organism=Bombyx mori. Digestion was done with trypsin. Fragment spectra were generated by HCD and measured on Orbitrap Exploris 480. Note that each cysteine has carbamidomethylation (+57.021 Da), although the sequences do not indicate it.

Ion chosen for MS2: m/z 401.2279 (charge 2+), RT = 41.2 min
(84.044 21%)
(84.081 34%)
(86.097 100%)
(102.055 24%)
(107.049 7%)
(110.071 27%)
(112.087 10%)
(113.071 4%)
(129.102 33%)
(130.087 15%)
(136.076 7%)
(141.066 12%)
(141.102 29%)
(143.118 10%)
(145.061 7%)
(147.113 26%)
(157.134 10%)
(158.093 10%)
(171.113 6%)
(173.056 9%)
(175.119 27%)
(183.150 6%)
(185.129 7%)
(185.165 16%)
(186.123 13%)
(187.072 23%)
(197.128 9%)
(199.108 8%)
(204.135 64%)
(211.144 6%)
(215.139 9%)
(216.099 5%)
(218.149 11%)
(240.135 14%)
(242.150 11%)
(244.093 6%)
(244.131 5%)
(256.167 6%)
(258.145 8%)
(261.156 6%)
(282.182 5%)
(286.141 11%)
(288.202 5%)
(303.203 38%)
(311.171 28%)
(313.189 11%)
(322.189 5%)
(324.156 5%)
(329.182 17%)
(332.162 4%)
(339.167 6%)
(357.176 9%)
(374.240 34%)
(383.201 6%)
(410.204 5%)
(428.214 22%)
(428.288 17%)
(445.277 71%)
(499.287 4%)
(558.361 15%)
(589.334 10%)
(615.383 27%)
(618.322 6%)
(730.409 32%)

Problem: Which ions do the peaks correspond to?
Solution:
147.113: y1 +K
204.135: y2 +G
303.203: y3 +V
374.240: y4 +A
445.277: y5 +A
558.361: y6 +L
615.383: y7 +G
730.409: y8 +N[+0.9840]
187.072: b2 +AN[+0.9840]
244.093: b3 +G
357.176: b4 +L
428.214: b5 +A
129.102: y1-H2O
130.087: y1-NH3
186.123: y2-H2O
339.167: b4-H2O
410.204: b5-H2O
216.099: a3
329.182: a4
143.118: int(GL-CO)
145.061: int(N[+0.9840]G-CO)
157.134: int(LA-CO)
171.113: int(GL)
173.056: int(N[+0.9840]G)
185.129: int(LA)
242.150: int(GLA)
256.167: int(LAA)
286.141: int(N[+0.9840]GL)
313.189: int(GLAA)
84.081: immonium K-NH3
86.097: immonium L/I

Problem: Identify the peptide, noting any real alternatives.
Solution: AN[+0.9840]GLAAVGK
Est. probability: 0.99

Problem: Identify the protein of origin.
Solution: Fructose-bisphosphate aldolase (778467, A0A8R2DMD5), residues 362 to 370; it is shared, with other genes numbering 1.

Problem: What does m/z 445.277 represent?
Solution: The identity of the m/z 445.277 peak is y5: the last 5 residues (AAVGK), charge 1+.

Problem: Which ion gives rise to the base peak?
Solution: Identity of m/z 86.097: immonium L/I - the immonium ion of leucine or isoleucine.

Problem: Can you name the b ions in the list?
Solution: b2, b3, b4 and b5.